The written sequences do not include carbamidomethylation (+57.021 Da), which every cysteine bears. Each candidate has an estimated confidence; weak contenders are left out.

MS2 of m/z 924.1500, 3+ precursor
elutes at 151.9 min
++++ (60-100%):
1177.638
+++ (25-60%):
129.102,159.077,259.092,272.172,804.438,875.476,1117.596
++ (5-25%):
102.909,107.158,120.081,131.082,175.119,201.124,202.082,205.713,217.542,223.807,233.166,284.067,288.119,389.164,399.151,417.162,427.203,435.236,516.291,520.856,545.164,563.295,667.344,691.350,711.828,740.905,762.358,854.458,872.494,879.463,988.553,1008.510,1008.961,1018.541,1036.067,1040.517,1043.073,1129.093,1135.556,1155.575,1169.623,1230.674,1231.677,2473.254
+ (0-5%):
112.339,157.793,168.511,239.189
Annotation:
m/z 131.082: a2
m/z 159.077: b2
m/z 175.119: y1
m/z 259.092: internal EE
m/z 272.172: y2
m/z 288.119: b3
m/z 389.164: a4
m/z 399.151: b4-H2O
m/z 417.162: b4
m/z 435.236: y3
m/z 563.295: y4
m/z 691.350: y5
m/z 762.358: b13-NH3²⁺
m/z 804.438: y6
m/z 875.476: y7
m/z 988.553: y8
m/z 1036.067: y17²⁺
m/z 1117.596: y9
m/z 1129.093: y18²⁺
m/z 1177.638: y19²⁺
m/z 1230.674: y10
m/z 1231.677: y10 isotope
Assignment: SAEEPWTQNQQKLLELALQQYPR (0.90)
Precursor error: +7.1 ppm
Matched intensity: 65%
Bond coverage: 15 of 22
Species: Homo sapiens
Precursor neutral mass: 2769.428 Da
Stretches of unproven order: S1-A2, T7-L13

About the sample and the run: Derived from Homo sapiens. Sample conditions: strain: K562; material: cytoplasmic fraction; extract: total protein; method: nanoLC-MS/MS Q Exactive Plus, data-dependent. Cleavage enzyme: trypsin. Fragmentation type: HCD.